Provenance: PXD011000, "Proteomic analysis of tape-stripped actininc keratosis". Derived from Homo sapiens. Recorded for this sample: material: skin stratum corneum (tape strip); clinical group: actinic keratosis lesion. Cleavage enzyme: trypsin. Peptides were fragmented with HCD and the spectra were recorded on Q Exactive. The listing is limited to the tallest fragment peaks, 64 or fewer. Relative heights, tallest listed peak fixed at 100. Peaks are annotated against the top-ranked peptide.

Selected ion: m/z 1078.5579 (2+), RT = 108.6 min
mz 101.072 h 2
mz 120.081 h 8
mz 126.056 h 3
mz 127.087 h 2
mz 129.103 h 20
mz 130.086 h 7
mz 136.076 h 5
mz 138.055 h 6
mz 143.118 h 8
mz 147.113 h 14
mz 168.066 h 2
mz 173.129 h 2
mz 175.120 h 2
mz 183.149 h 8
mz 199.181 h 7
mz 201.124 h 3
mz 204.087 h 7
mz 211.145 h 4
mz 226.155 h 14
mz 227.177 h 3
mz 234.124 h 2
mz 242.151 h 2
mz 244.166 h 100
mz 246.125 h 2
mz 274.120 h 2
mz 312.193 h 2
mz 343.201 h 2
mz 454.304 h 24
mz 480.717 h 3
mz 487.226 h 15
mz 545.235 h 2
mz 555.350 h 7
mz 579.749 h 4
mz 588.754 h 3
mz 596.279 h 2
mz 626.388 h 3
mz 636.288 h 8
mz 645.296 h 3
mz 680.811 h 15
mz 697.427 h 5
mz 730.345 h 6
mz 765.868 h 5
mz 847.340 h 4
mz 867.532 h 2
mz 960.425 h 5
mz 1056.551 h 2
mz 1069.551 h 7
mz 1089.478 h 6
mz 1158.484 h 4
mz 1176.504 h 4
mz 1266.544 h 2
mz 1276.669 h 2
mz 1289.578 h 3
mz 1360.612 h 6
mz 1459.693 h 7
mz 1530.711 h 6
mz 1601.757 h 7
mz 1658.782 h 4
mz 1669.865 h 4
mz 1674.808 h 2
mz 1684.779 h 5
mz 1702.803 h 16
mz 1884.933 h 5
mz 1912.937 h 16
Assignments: y1 147.11 | y2 244.17 | y4 454.30 | y5 555.35 | y6 626.39 | y7 697.43 | y9 867.53 | y16 1669.87 | b4 487.23 | b7 847.34 | b8 960.43 | b9 1089.48 | b10 1176.50 | b10^2+ 588.75 | b11 1289.58 | b11^2+ 645.30 | b12 1360.61 | b12^2+ 680.81 | b13 1459.69 | b13^2+ 730.35 | b14 1530.71 | b14^2+ 765.87 | b15 1601.76 | b16 1702.80 | b18 1912.94 | y1-18 129.10 | y1-17 130.09 | y2-18 226.16 | b10-18 1158.48 | b10-18^2+ 579.75 | b11-18^2+ 636.29 | b16-18 1684.78 | a16 1674.81 | precursor-18^2+ 1069.55 | int SI-28 173.13 | int PI-28 183.15 | int SI 201.12 | int PI 211.15 | int AVA 242.15 | int TPI 312.19
Call: RGTD(+57.02)EC(+57.02)AIESIAVAATPIPK
Posterior probability: 20%
Also possible: (+57.02)-RGTDEC(+57.02)AIESIAVAATPIPK [10%]
The doubt is over which residue is modified.
Neutral mass: 2155.101 Da